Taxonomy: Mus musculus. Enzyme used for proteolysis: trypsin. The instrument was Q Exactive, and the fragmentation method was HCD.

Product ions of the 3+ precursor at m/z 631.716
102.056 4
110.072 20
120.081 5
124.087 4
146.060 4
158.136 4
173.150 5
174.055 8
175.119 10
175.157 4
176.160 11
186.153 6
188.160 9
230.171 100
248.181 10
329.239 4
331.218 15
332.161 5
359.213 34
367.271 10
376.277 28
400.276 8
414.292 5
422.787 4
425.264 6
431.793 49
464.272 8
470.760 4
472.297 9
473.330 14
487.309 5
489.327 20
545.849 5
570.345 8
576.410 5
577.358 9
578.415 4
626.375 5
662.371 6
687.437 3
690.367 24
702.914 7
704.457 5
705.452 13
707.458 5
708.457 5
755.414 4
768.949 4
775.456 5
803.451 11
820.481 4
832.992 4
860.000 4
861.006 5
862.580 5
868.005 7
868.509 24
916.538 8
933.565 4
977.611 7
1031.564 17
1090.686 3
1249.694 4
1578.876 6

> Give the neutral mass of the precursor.
Mass (neutral) 1892.126 Da, computed as (m/z − 1.00728) × 3.

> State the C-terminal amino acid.
K (lysine).

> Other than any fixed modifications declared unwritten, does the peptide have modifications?
Yes, record a TMT 6/10/11-plex tag on the N-terminus, dioxidation on W3, a TMT 6/10/11-plex tag on K8 and a TMT 6/10/11-plex tag on K9.

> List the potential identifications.
(tmt)-ELW(diox)IIDEK(tmt)K(tmt) (0.90)

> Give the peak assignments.
immonium E (102.056) | cleaved tag (230.171) | a1 (331.218) | b1 (359.213) | y2^2+ (367.271) | y1 (376.277) | y3-H2O^2+ (422.787) | y3^2+ (431.793) | b2 (472.297) | y5^2+ (545.849) | a3 (662.371) | b3 (690.367) | y7-NH3^2+ (702.914) | a4 (775.456) | b4 (803.451) | y3 (862.580) | b5 (916.538) | y4 (977.611) | b6 (1031.564) | y5 (1090.686)